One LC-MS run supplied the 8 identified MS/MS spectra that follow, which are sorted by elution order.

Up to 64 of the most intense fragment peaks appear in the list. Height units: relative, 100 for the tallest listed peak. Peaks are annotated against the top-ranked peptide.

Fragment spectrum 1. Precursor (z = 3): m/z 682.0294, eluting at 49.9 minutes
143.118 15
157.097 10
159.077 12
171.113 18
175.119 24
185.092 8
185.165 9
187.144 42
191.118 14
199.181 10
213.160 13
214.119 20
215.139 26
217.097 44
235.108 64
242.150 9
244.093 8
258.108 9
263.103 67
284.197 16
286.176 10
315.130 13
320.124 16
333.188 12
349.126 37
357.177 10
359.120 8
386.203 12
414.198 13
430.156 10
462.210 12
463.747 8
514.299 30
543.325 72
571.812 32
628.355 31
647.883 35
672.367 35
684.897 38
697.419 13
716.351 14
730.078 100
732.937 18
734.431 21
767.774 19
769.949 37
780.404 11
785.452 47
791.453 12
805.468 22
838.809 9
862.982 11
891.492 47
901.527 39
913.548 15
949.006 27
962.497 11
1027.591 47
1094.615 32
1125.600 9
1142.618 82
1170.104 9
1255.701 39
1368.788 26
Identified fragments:
143.118 int. AV-28
159.077 int. GT
171.113 int. AV
175.119 y1
185.165 int. VL-28
213.160 int. VL
235.108 a2
242.150 int. AAV
244.093 int. GN[+0.9840]A
258.108 int. N[+0.9840]AA
263.103 b2
284.197 int. AVL
315.130 int. GN[+0.9840]AA
320.124 b3
333.188 y3
357.177 int. N[+0.9840]AAV
359.120 int. DGN[+0.9840]A
514.299 y9^2+
543.325 y5
571.812 y10^2+
628.355 y11^2+
672.367 y6
684.897 y12^2+
734.431 y13^2+
769.949 y14^2+
785.452 y7
805.468 y15^2+
862.982 y16^2+
891.492 y17^2+
913.548 y8
949.006 y18^2+
1027.591 y9
1125.600 y10-17
1142.618 y10
1255.701 y11
1368.788 y12
Assignment: FDGN[+0.9840]AAVLLN[+0.9840]NKLEPIGTR
How sure: confident, 98%
Molecular formula: C90H146N24O30 | Precursor error: +1.3 ppm | Backbone bonds with an ion: 16 of 18

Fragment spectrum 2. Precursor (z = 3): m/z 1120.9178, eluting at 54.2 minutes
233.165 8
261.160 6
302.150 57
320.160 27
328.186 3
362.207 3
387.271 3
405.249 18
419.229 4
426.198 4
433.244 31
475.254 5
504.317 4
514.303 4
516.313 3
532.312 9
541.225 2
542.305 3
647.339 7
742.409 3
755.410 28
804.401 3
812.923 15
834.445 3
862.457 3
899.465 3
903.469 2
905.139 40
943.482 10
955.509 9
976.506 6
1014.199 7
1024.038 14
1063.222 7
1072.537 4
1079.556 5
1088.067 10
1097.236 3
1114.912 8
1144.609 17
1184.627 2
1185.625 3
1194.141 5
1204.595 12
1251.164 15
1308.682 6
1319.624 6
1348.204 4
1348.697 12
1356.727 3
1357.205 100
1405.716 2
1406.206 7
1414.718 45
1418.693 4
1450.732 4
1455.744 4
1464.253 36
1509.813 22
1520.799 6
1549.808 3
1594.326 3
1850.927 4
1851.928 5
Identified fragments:
233.165 int. FI-28
261.160 int. FI
302.150 b3-18
320.160 b3
328.186 int. IVD
362.207 int. TFI
387.271 y3
405.249 a4
426.198 int. PDNV
433.244 b4
475.254 int. FIVD
504.317 a5
514.303 b5-18
516.313 y4
532.312 b5
647.339 b6
742.409 y6
755.410 y13^2+
812.923 y14^2+
862.457 y15^2+
955.509 y17^2+
1014.199 y27^3+
1024.038 y18^2+
1063.222 y28^3+
1072.537 b10
1079.556 y19-17^2+
1088.067 y19^2+
1114.912 precursor-17^3+
1144.609 y20^2+
1185.625 b11
1194.141 y21^2+
1251.164 y22^2+
1308.682 y23^2+
1348.204 y24-18^2+
1348.697 y24-17^2+
1357.205 y24^2+
1405.716 y25-18^2+
1406.206 y25-17^2+
1414.718 y25^2+
1450.732 b13
1455.744 y26-17^2+
1464.253 y26^2+
1509.813 y13
1520.799 y27^2+
1549.808 b14
1594.326 y28^2+
1850.927 b17
1851.928 b17 iso1
Assignment: ATFIVDPDNVIQHVSVN[+0.9840]NLNVGRNPEEVLR as its M+1 isotope
How sure: probable, 90%
Molecular formula: C146H235N43O48 | Backbone bonds with an ion: 19 of 29

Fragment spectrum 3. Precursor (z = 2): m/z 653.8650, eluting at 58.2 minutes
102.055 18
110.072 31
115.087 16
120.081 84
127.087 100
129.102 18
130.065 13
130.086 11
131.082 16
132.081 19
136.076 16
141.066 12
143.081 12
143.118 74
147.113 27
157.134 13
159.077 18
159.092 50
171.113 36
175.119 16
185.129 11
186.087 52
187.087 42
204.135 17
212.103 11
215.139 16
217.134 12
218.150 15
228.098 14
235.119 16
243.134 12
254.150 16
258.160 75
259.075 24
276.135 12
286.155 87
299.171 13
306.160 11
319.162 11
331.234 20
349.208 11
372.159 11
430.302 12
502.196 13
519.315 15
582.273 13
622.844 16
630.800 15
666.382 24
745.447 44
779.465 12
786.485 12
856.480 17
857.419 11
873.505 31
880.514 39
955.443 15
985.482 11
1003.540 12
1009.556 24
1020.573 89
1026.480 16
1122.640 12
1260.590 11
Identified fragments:
120.081 imm F
129.102 y1-18
130.086 y1-17
147.113 y1
159.092 imm W
218.150 y2
258.160 a2
286.155 b2
331.234 y3
430.302 y4
745.447 y7
856.480 y8-17
873.505 y8
1003.540 y9-17
1020.573 y9
Assignment: VWFQSLDVLAK as its M+1 isotope
How sure: confident, 99%
Molecular formula: C63H96N14O16 | Backbone bonds with an ion: 7 of 10

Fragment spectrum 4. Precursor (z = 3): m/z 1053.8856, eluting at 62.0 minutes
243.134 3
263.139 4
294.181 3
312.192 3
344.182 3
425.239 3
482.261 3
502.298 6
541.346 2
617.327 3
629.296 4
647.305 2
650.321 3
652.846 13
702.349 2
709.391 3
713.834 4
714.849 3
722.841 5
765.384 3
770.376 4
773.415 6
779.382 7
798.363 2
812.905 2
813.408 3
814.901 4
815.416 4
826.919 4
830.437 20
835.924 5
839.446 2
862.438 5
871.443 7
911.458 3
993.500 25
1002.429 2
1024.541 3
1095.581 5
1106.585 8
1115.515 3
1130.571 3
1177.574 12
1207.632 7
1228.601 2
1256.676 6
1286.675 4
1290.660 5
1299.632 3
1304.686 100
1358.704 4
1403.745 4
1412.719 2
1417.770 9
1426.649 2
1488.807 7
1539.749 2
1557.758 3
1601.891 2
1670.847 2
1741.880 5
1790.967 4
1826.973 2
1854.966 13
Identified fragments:
243.134 b2
294.181 int. LPT-18
312.192 int. LPT
344.182 b3
425.239 b4-18
482.261 b5-18
502.298 y4
617.327 y5
629.296 b6-18
647.305 b6
652.846 y12^2+
709.391 y13^2+
713.834 b13-18^2+
722.841 b13^2+
770.376 b14-18^2+
773.415 y7
779.382 b14^2+
813.408 y8-17
826.919 b15-18^2+
830.437 y8
835.924 b15^2+
862.438 b16-18^2+
871.443 b16^2+
993.500 y9
1106.585 y10
1207.632 y11
1256.676 y23^2+
1286.675 y12-18
1304.686 y12
1358.704 y25^2+
1417.770 y13
1488.807 y14
1539.749 b14-18
1557.758 b14
1601.891 y15
1670.847 b15
1741.880 b16
1790.967 b17-64
1826.973 a17
1854.966 b17
Assignment: ELTVGM[+15.9949]PQTERDALLALPTLYGGVDVIDR as its M+1 isotope
How sure: confident, 99%
Molecular formula: C138H228N36O46S | Backbone bonds with an ion: 16 of 28

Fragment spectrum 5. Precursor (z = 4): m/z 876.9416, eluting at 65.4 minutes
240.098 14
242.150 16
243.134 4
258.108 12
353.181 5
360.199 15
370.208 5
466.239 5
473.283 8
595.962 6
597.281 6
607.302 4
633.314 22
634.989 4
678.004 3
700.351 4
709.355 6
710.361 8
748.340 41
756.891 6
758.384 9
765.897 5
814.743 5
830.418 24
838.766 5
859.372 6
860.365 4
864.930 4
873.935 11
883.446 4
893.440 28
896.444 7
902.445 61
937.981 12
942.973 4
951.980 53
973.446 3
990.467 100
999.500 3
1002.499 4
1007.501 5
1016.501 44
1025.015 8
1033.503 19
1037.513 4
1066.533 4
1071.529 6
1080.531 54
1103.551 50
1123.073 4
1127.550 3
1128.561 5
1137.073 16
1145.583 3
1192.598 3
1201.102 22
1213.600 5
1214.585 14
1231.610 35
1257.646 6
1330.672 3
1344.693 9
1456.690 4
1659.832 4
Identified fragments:
240.098 int. EQ-18
242.150 int. QL
243.134 int. LE
258.108 int. EQ
360.199 y3
370.208 int. QLQ
466.239 b5
473.283 y4
597.281 b6
607.302 y10-18^2+
633.314 y5
634.989 b18^3+
678.004 b19^3+
700.351 b13-18^2+
709.355 b13^2+
710.361 b7
748.340 y6
756.891 b14-18^2+
758.384 b21^3+
765.897 b14^2+
830.418 b15^2+
838.766 b23^3+
859.372 y7-18
864.930 b16-18^2+
873.935 b16^2+
893.440 b17-18^2+
896.444 b8
902.445 b17^2+
942.973 b18-18^2+
951.980 b18^2+
973.446 y8-17
990.467 y8
1007.501 b19-18^2+
1016.501 b19^2+
1033.503 b9
1071.529 b20-18^2+
1080.531 b20^2+
1103.551 y9
1128.561 b21-17^2+
1137.073 b21^2+
1192.598 b22-17^2+
1201.102 b22^2+
1213.600 y10-18
1214.585 y10-17
1231.610 y10
1257.646 b23^2+
1330.672 b12
1344.693 y11
1659.832 b15
Assignment: SAGIHMLWHPSLSLESGVEQLQILEDC[+57.0215]LQGR as its M+1 isotope
How sure: confident, 99%
Molecular formula: C152H243N43O48S2 | Backbone bonds with an ion: 21 of 30

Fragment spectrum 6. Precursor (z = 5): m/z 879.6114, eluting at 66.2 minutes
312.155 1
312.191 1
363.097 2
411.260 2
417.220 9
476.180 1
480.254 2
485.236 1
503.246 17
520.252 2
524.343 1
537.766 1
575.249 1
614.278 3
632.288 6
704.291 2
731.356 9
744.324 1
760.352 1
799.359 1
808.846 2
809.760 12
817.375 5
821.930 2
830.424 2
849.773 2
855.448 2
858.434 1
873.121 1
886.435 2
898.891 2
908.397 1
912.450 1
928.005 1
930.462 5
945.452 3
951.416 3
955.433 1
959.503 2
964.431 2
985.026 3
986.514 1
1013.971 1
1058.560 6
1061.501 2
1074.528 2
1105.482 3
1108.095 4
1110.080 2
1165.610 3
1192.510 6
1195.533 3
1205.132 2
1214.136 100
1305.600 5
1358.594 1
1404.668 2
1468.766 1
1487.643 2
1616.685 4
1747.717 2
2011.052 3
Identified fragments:
312.191 int. PTL
363.097 int. SC[+57.0215]D
411.260 int. PTLV
476.180 int. LSC[+57.0215]D
485.236 y5-18
503.246 y5
524.343 int. PTLVL
614.278 y6-18
632.288 y6
704.291 b7
731.356 y7
799.359 b8-18
817.375 b8
830.424 y8
858.434 y16^2+
912.450 b9-18
930.462 b9
945.452 y9
1061.501 b10
1105.482 y10
1192.510 y11
1305.600 y12
1404.668 y13
Assignment: GIEASDMLLMPDSNTAHIDPFYEEPTLVLSC[+57.0215]DVVEPSDGK as its M+2 isotope
How sure: probable, 90%
Molecular formula: C190H295N45O68S3 | Backbone bonds with an ion: 14 of 39

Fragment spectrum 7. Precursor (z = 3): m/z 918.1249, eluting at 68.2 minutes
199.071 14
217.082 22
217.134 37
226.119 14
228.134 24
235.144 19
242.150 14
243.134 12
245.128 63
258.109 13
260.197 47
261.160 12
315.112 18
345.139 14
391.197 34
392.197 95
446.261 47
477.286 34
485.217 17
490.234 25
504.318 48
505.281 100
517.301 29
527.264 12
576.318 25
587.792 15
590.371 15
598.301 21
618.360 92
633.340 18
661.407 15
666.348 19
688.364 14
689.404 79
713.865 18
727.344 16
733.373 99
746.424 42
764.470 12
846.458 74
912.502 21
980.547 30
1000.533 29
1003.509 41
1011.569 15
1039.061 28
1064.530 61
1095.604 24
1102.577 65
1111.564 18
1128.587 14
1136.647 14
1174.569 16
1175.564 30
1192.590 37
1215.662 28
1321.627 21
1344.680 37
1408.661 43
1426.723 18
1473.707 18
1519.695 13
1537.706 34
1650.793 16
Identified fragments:
199.071 int. ES-18
217.082 int. ES
217.134 a2
226.119 int. AGP
242.150 int. IAG
243.134 int. IE
245.128 b2
258.109 int. EQ
260.197 y2
261.160 int. FL
315.112 int. GPC[+57.0215]
345.139 int. SEQ
392.197 b3
446.261 y4
477.286 a4
505.281 b4
517.301 y5
587.792 y11-18^2+
590.371 a5
618.360 b5
661.407 a6
689.404 b6
733.373 y7
746.424 b7
846.458 y8
1000.533 y10-64
1003.509 b9
1064.530 y10
1102.577 b10
1128.587 y11-64
1174.569 y11-18
1175.564 y11-17
1192.590 y11
1215.662 b11
1321.627 y12
1408.661 y13
1473.707 y14-64
1519.695 y14-18
1537.706 y14
1650.793 y15
Assignment: PFFLIAGPC[+57.0215]VIESEQM[+15.9949]ALDTAGELK
How sure: confident, 99%
Molecular formula: C123H194N28O39S2 | Precursor error: +1.1 ppm | Backbone bonds with an ion: 18 of 24

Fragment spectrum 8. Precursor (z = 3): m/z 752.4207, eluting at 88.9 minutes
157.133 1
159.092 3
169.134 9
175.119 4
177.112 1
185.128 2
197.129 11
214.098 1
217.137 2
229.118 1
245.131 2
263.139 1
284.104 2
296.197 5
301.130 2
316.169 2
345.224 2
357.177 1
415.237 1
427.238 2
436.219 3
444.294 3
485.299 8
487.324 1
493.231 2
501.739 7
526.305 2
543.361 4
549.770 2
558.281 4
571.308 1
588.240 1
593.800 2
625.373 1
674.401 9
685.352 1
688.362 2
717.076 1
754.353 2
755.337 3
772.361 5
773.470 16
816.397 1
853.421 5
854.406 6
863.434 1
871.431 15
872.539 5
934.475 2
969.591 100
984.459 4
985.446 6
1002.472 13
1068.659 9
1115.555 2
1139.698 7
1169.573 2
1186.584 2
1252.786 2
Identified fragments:
157.133 int. LA-28
159.092 imm W
169.134 int. VP-28
175.119 y1
185.128 int. LA
197.129 int. VP
217.137 int. ML-28
229.118 int. DL
245.131 int. ML
284.104 b2-17
296.197 int. VPV
301.130 b2
316.169 int. MLA
345.224 y3
415.237 int. LAVM
427.238 int. PVVM
444.294 y4
485.299 y9^2+
526.305 int. PVVMV
543.361 y5
588.240 b5
625.373 int. PVVMVV
674.401 y6
754.353 b7-18
755.337 b7-17
772.361 b7
773.470 y7
853.421 b8-18
854.406 b8-17
871.431 b8
872.539 y8
969.591 y9
984.459 b9-18
985.446 b9-17
1002.472 b9
1068.659 y10
1115.555 b10
1139.698 y11
1169.573 b11-17
1186.584 b11
1252.786 y12
Assignment: WNTADLAVMLAVPVVMVVGIR as its M+1 isotope
How sure: confident, 99%
Molecular formula: C103H172N26O26S2 | Backbone bonds with an ion: 15 of 20

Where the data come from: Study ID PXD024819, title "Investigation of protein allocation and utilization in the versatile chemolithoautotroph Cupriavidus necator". The sample was sourced from Cupriavidus necator H16. Bead-beating lysis in urea/TEAB, DTT reduction, chloroacetamide alkylation, Lys-C and trypsin digestion, SPE cleanup; nanoLC C18 (50 cm) 90 min gradient on Q Exactive HF, data-dependent top-8 acquisition, label-free. Proteins were proteolysed with trypsin. Precursors were fragmented using HCD; instrument: Q Exactive HF.